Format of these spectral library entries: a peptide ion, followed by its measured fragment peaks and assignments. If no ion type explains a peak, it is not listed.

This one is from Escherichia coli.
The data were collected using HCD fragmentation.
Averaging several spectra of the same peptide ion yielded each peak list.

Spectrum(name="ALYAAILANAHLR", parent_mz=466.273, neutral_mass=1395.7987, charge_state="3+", ms2={136.076: (100, "Imm-Y"), 157.134: (92, "a2"), 175.119: (18, "y1"), 199.180: (15, "internal IL-28"), 207.113: (32, "internal YA-28"), 227.176: (7, "internal IL"), 235.108: (47, "internal YA"), 249.159: (5, "internal LY-28"), 256.166: (16, "internal AAI"), 277.154: (4, "internal LY"), 288.203: (9, "y2"), 299.170: (3, "internal LAN"), 306.145: (31, "internal YAA"), 341.193: (8, "y6^2"), 348.192: (7, "b3"), 397.734: (13, "y7^2"), 454.278: (5, "y8^2"), 479.275: (4, "y4-17"), 489.797: (3, "y9^2"), 496.300: (12, "y4"), 593.321: (3, "y5-17"), 610.345: (27, "y5"), 664.353: (7, "y6-17"), 681.380: (70, "y6"), 777.434: (8, "y7-17"), 794.464: (74, "y7"), 907.555: (15, "y8"), 978.585: (15, "y9"), 1049.629: (4, "y10")})
Confidence: almost certain

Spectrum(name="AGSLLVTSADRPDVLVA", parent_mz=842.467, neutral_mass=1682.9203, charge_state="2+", ms2={189.124: (12, "y2"), 216.098: (17, "b3"), 301.187: (21, "a4"), 311.172: (29, "b4-18"), 329.182: (29, "b4"), 414.271: (21, "a5"), 424.255: (19, "b5-18"), 442.266: (33, "b5"), 523.322: (10, "b6-18"), 642.330: (12, "b13^2"), 769.453: (12, "y7"), 884.484: (12, "y8"), 1042.556: (35, "y10"), 1071.576: (13, "b11"), 1143.601: (100, "y11"), 1224.666: (34, "y12-18"), 1225.671: (39, "y12-18 isotope"), 1242.667: (59, "y12"), 1355.758: (18, "y13"), 1382.730: (17, "b14"), 1495.811: (20, "b15")})
Confidence: almost certain

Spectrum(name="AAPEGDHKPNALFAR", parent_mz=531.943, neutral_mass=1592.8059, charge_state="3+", ms2={110.072: (17, "Imm-H"), 115.087: (26, "a2"), 120.081: (3, "Imm-F"), 143.082: (13, "b2"), 157.134: (6, "internal AL-28"), 158.093: (3, "y1-17"), 175.119: (13, "y1"), 185.129: (3, "internal AL"), 199.108: (23, "internal PE-28"), 212.103: (4, "internal PN"), 227.103: (15, "internal PE"), 246.157: (3, "y2"), 253.093: (3, "internal DH"), 266.162: (16, "internal HK"), 283.141: (4, "internal PNA"), 284.125: (3, "internal PEG"), 310.115: (8, "internal GDH"), 381.187: (3, "internal DHK"), 393.225: (11, "y3"), 394.725: (15, "y7^2"), 399.152: (11, "internal PEGD"), 438.210: (10, "internal GDHK"), 439.158: (5, "internal EGDH"), 458.773: (5, "y8^2"), 484.585: (33, "y13^3"), 506.310: (8, "y4"), 527.302: (14, "y9^2"), 536.211: (10, "internal PEGDH"), 577.347: (10, "y5"), 604.321: (3, "y11-18^2"), 604.820: (3, "y11-17^2"), 613.326: (18, "y11^2"), 668.843: (11, "y12-18^2"), 677.848: (20, "y12^2"), 691.390: (10, "y6"), 726.374: (17, "y13^2"), 771.416: (3, "y7-17"), 788.443: (100, "y7"), 916.539: (11, "y8"), 1053.595: (4, "y9")})
Confidence: almost certain

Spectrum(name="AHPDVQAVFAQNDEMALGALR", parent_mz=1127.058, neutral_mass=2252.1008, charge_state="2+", ms2={288.205: (20, "y2"), 416.265: (62, "y4"), 529.351: (14, "y5"), 600.390: (24, "y6"), 731.425: (24, "y7"), 860.468: (42, "y8"), 975.497: (53, "y9"), 1089.545: (81, "y10"), 1217.604: (57, "y11"), 1288.643: (78, "y12"), 1435.713: (100, "y13"), 1534.776: (26, "y14"), 2045.032: (58, "y19")})
Confidence: almost certain